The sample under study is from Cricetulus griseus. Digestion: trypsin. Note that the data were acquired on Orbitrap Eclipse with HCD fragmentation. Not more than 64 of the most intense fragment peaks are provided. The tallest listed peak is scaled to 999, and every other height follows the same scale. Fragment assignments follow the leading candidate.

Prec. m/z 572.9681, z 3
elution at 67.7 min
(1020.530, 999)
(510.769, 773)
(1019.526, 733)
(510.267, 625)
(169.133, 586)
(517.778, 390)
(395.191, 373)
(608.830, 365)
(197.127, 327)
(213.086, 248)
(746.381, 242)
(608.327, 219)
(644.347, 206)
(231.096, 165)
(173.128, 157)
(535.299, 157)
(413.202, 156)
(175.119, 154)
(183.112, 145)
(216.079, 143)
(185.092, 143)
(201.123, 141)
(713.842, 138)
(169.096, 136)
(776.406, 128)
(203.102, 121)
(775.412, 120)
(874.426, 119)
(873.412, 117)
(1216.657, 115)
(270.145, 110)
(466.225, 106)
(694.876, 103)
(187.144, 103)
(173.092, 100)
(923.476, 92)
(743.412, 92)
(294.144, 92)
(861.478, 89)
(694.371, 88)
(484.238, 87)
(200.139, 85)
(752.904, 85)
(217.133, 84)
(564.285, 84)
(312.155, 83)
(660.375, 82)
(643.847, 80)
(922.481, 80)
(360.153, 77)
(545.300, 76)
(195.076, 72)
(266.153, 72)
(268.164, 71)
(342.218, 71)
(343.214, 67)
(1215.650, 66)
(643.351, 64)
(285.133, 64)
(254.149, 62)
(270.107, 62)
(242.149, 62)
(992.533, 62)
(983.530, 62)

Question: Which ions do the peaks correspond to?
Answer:
ion	m/z
y5	660.375
y6 +D	775.412
y7 +F	922.481
y8 +P	1019.526
y8^2	510.267
y10 +PV	1215.650
y10^2	608.327
y11^2 +A	643.847
y12^2 +T	694.371
b2 +ET	231.096
y5-NH3	643.351
b2-H2O	213.086
b3-H2O	312.155
b4-H2O	413.202
b5-H2O	484.238
a2	203.102
int. APV	268.164
int. TAP	270.145
int. PFD	360.153
y8^2+i	510.769
y12^2+i	694.876

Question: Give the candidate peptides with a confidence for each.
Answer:
1. ETVTAPVPFDFTHKK (secure)

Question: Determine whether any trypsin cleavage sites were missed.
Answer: No cut occurred after K14, so the count is 1.